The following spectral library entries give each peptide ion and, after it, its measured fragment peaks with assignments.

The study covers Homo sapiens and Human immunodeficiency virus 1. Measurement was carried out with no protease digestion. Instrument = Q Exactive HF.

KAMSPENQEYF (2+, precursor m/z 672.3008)
- 101.071 | 8 "immonium Q";
- 102.055 | 12 "immonium E";
- 104.053 | 6 "immonium M";
- 110.072 | 19;
- 115.087 | 3;
- 119.049 | 4;
- 120.081 | 47 "immonium F";
- 129.102 | 100;
- 130.086 | 3;
- 136.076 | 93 "immonium Y";
- 141.102 | 4;
- 143.118 | 3;
- 166.086 | 33 "y1";
- 169.097 | 3;
- 171.113 | 3;
- 182.081 | 3;
- 183.149 | 2;
- 199.108 | 2 "internal PE-CO";
- 200.139 | 4 "b2";
- 226.119 | 3;
- 226.155 | 8;
- 227.103 | 3 "internal PE";
- 240.134 | 2;
- 241.082 | 2;
- 243.109 | 3 "internal NQ";
- 247.108 | 3;
- 257.124 | 3;
- 258.108 | 3 "internal QE";
- 262.140 | 2;
- 265.118 | 3 "internal EY-CO";
- 283.143 | 1;
- 287.171 | 1;
- 292.165 | 1;
- 293.114 | 2 "internal EY";
- 299.139 | 1;
- 312.123 | 2;
- 313.169 | 2 "b3-H2O";
- 328.186 | 1;
- 329.149 | 30 "y2";
- 331.180 | 8 "b3";
- 337.187 | 1;
- 341.146 | 3 "internal PEN";
- 355.125 | 2;
- 355.197 | 1;
- 369.249 | 2;
- 372.152 | 2 "internal ENQ";
- 400.201 | 9 "b4-H2O";
- 404.213 | 1;
- 418.212 | 13 "b4";
- 469.204 | 4 "internal PENQ";
- 485.718 | 1;
- 488.235 | 4;
- 491.203 | 1;
- 499.224 | 2 "b9-H2O++";
- 515.262 | 2 "b5";
- 535.213 | 1 "internal NQEY";
- 556.237 | 2;
- 559.284 | 18;
- 560.973 | 3;
- 561.306 | 3;
- 561.642 | 2;
- 568.239 | 1 "y4-H2O";
- 581.220 | 3;
- 598.247 | 8 "internal PENQE";
- 644.308 | 8 "b6";
- 668.379 | 1;
- 685.278 | 2;
- 715.336 | 1;
- 740.430 | 3;
- 741.322 | 1 "b7-NH3";
- 742.474 | 1;
- 758.350 | 7 "b7";
- 761.310 | 4 "internal PENQEY";
- 768.426 | 2;
- 768.654 | 1;
- 775.376 | 4;
- 811.145 | 1;
- 848.341 | 1;
- 868.393 | 1 "b8-H2O";
- 868.618 | 1;
- 869.381 | 5 "b8-NH3";
- 886.408 | 18 "b8";
- 896.521 | 2;
- 926.390 | 2 "y7";
- 935.734 | 1;
- 939.445 | 2;
- 980.414 | 1;
- 997.440 | 3 "b9-H2O";
- 998.426 | 12 "b9-NH3";
- 1015.451 | 49 "b9";
- 1133.492 | 2;
- 1161.487 | 2 "b10-NH3";
- 1178.516 | 5 "b10";
- 1343.384 | 2;
- 1639.991 | 3;
- 1650.903 | 2;
- 1773.710 | 1
Chance of being right: 0.99

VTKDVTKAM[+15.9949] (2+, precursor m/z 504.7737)
- 70.064 | 7;
- 72.081 | 11 "immonium V";
- 74.060 | 5 "immonium T";
- 79.021 | 11;
- 84.044 | 3;
- 84.081 | 55 "immonium K-NH3";
- 86.096 | 6;
- 104.070 | 13;
- 110.071 | 9;
- 115.086 | 2;
- 122.081 | 13;
- 128.107 | 3;
- 129.102 | 100;
- 134.081 | 5;
- 136.075 | 3;
- 140.118 | 3;
- 141.102 | 2;
- 143.081 | 3;
- 143.118 | 2;
- 145.097 | 3;
- 147.112 | 2;
- 155.117 | 4;
- 160.096 | 3;
- 166.053 | 9 "y1";
- 166.086 | 4;
- 173.092 | 3 "y2-CH4SO";
- 173.128 | 8 "a2";
- 183.112 | 3 "b2-H2O";
- 200.139 | 5;
- 201.123 | 6 "b2";
- 215.284 | 2;
- 215.291 | 5;
- 226.154 | 5;
- 228.928 | 3;
- 230.149 | 7;
- 237.090 | 3 "y2";
- 237.123 | 4;
- 238.961 | 4;
- 240.929 | 17;
- 246.939 | 7;
- 247.130 | 2;
- 262.261 | 2;
- 299.061 | 6;
- 311.145 | 5;
- 316.913 | 4;
- 318.945 | 13;
- 319.139 | 2;
- 334.963 | 2;
- 346.906 | 4;
- 349.217 | 2;
- 360.915 | 4;
- 363.871 | 3;
- 365.184 | 3 "y3";
- 366.686 | 2;
- 384.065 | 4;
- 384.221 | 5;
- 384.891 | 3;
- 391.242 | 3;
- 394.896 | 5;
- 412.829 | 2;
- 412.933 | 2;
- 413.237 | 3;
- 414.204 | 4;
- 418.994 | 2;
- 422.251 | 2 "b8++";
- 423.209 | 9;
- 425.897 | 2;
- 426.820 | 7;
- 427.792 | 7;
- 428.781 | 2;
- 438.893 | 13;
- 444.244 | 3 "b4";
- 445.277 | 2;
- 445.767 | 14;
- 446.231 | 3 "y8-H2O++";
- 455.121 | 2;
- 455.238 | 10 "y8++";
- 455.895 | 2;
- 463.777 | 3;
- 466.231 | 6 "y4";
- 478.141 | 2;
- 500.582 | 2;
- 511.129 | 2;
- 516.311 | 2;
- 521.430 | 2;
- 521.764 | 2;
- 522.484 | 2;
- 544.510 | 2;
- 565.299 | 6 "y5";
- 578.738 | 2;
- 601.108 | 3;
- 609.839 | 2;
- 642.626 | 2;
- 680.326 | 19 "y6";
- 699.306 | 2;
- 728.723 | 2;
- 791.393 | 7 "y7-NH3";
- 808.421 | 38 "y7";
- 852.792 | 3;
- 1009.542 | 19
Chance of being right: 0.99